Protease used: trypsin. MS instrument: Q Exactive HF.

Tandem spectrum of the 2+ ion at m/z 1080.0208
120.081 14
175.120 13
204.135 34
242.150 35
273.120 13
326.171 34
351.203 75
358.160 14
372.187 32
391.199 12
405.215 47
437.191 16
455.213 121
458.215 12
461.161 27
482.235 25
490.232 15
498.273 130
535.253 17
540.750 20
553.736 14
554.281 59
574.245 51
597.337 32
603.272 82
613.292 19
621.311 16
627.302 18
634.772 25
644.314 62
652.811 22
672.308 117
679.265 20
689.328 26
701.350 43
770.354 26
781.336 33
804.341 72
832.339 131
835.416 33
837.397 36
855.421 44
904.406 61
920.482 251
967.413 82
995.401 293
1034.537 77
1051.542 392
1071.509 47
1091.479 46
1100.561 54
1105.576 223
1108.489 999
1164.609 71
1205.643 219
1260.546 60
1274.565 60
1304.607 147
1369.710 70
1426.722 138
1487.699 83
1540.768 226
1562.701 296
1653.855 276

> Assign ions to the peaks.
* 204.135 = y2 +GK
* 351.203 = y3 +F
* 498.273 = y4 +F
* 597.337 = y5 +V
* 855.421 = y7 +EE
* 1051.542 = y9 +PV
* 372.187 = b4
* 535.253 = b5 +Y
* 672.308 = b6 +H
* 832.339 = b7 +C[Carbamidomethyl]
* 995.401 = b8 +Y
* 1108.489 = b9 +L
* 603.272 = b10++ +P
* 1304.607 = b11 +V
* 652.811 = b11++
* 1562.701 = b13 +EE
* 644.314 = a6
* 804.341 = a7
* 967.413 = a8
* 1071.509 = precursor-NH3++
* 273.120 = int(SNA)
* 326.171 = int(PVE)
* 358.160 = int(VEE)
* 455.213 = int(PVEE)
* 461.161 = int(YHC[Carbamidomethyl])
* 554.281 = int(PVEEV)
* 574.245 = int(HC[Carbamidomethyl]YL)
* 701.350 = int(PVEEVF)
* 120.081 = imm(F)

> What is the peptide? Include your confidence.
* VSNAYHC[Carbamidomethyl]YLPVEEVFFGK (prob. 0.99)

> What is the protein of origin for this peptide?
Rhoptry kinase family protein ROP40 (Incomplete catalytic triad) (TGVEG_291960, A0A125YGR1, Toxoplasma gondii), residues 289 to 306 (shared; other genes: 1).